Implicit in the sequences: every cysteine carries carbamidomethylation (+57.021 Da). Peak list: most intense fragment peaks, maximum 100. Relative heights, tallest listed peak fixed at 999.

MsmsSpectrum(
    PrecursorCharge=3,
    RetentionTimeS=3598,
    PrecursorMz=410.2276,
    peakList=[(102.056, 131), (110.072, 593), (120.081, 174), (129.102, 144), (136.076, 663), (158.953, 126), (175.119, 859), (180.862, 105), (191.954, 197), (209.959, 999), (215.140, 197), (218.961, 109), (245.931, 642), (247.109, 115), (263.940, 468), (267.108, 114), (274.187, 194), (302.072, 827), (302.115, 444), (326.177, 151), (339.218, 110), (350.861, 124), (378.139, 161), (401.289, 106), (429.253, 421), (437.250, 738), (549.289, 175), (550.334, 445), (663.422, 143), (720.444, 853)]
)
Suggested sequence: LEEHGLLYVR
Certainty: 99%
Could also be: none close
Modifications: none
Intensity explained: 52%
Backbone bonds with an ion: 7 of 9
Observed mass: 1227.661 Da
Stretches of unproven order: L1-E3
Peak annotations: Imm-E at 102.056; Imm-H at 110.072; Imm-Y at 136.076; y1 at 175.119; a2 at 215.140; internal EH at 267.108; y2 at 274.187; y7++ at 429.253; y3 at 437.250; y9-H2O++ at 549.289; y4 at 550.334; y5 at 663.422; y6 at 720.444

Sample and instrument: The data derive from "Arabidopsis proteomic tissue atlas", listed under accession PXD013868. The biological source of the sample is Arabidopsis thaliana. Experimental condition: strain: Columbia-0; genotype: wild type. Digestion was done with trypsin. Instrument and fragmentation method: Q Exactive HF, HCD.